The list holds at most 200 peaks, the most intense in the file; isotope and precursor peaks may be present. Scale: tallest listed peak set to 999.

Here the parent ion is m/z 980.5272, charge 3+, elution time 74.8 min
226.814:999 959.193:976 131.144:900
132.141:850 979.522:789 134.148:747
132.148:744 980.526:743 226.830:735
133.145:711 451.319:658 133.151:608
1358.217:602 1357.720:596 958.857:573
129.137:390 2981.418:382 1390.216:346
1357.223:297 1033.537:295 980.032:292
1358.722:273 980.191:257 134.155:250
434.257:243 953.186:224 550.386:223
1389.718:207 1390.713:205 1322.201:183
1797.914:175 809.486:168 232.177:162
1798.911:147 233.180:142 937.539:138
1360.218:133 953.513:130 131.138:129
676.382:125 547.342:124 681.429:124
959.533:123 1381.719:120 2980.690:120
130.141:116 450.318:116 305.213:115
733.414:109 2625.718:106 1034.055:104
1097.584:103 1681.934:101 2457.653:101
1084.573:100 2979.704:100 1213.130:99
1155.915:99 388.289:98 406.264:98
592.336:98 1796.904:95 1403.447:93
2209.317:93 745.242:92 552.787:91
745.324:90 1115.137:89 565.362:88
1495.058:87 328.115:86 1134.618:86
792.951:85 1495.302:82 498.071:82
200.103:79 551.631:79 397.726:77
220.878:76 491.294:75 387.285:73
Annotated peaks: 129.137 (tag reporter); 130.141 (tag reporter); 131.138 (tag reporter); 131.144 (tag reporter); 132.141 (tag reporter); 132.148 (tag reporter); 133.145 (tag reporter); 133.151 (tag reporter); 134.148 (tag reporter); 134.155 (tag reporter); 305.213 (tag ion); 406.264 (a1); 434.257 (b1); 451.319 (y1); 547.342 (b2); 550.386 (y2); 676.382 (b3); 681.429 (y3); 733.414 (b7(2+)); 809.486 (y4); 937.539 (y6); 959.193 (prec-CH4SO(3+)); 959.533 (prec-CH4SO(3+)+i); 980.526 (prec(3+)); 1033.537 (b6); 1084.573 (y7); 1134.618 (y8-CH4SO)
Rank 1: [TMTpro]-EIELEDK[TMTpro]FENM[Oxidation]GAQMVK[TMTpro] - confident, 99%
PTMs: a TMTpro tag on the N-terminus, a TMTpro tag on K7, oxidation on M11 and a TMTpro tag on K17; Share of listed intensity explained: 48%; Bonds covered: 11 of 16; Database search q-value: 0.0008; Precursor neutral mass: 2938.560 Da

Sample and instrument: Digestion was done with trypsin. Acquisition was done on Orbitrap Fusion Lumos.